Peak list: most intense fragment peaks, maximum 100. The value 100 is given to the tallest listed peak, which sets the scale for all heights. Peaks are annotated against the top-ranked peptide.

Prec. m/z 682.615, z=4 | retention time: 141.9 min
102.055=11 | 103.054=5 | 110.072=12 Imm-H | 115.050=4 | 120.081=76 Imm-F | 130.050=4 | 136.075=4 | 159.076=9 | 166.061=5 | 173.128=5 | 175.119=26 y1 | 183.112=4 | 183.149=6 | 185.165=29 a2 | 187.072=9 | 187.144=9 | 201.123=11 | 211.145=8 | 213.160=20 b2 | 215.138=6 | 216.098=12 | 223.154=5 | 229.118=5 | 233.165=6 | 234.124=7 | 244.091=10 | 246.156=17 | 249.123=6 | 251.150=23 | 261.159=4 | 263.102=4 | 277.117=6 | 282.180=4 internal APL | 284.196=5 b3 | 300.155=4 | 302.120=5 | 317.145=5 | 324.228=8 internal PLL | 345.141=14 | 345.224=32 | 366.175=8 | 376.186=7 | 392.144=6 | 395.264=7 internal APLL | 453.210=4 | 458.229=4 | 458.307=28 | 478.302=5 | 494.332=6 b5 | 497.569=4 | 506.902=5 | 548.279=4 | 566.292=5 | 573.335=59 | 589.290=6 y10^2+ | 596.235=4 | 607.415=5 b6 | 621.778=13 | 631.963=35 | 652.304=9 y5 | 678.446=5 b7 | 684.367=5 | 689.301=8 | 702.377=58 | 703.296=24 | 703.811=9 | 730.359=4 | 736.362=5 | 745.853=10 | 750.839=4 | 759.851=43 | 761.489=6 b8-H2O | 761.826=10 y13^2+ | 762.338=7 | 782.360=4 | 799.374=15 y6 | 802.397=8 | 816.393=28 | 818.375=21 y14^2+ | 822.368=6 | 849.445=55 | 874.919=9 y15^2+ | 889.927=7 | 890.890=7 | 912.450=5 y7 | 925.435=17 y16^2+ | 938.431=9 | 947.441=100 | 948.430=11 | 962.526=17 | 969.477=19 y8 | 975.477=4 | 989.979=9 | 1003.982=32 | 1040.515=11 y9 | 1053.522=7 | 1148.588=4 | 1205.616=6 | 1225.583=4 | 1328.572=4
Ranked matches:
1. LVAPLLATVTILDDDHAGIFSFQDR: confident, 99%
PTMs: none; Molecular formula: C124H195N31O38; Calculated mass: 2726.4279 Da; Matched intensity: 26%; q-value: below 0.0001; Measured neutral mass: 2726.431 Da; Order not shown by the fragments: L1-V2, P4-L5, T8-V9, S21-D24
Another precursor seems to contribute: LHDSISEEGHHYLIFDLVTGGELFEDIVAR, charge 5, m/z 683.14; its peaks: y2 246.156, b2 251.150, y3 345.224, b3 366.175, b4 453.210, y4 458.307, b5 566.292, y5 573.335, y6 702.377, y7 849.445, y8 962.526, y10 1148.588, y11 1205.616

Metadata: In terms of species, the sample is from Mus musculus. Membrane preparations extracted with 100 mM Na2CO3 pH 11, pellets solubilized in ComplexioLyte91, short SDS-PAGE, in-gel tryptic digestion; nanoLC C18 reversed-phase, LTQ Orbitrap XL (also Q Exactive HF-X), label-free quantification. Sample details: genotype: wild type; material: forebrain; extract: integral membrane fraction (carbonate-extracted); time: adult. Cleaved with trypsin.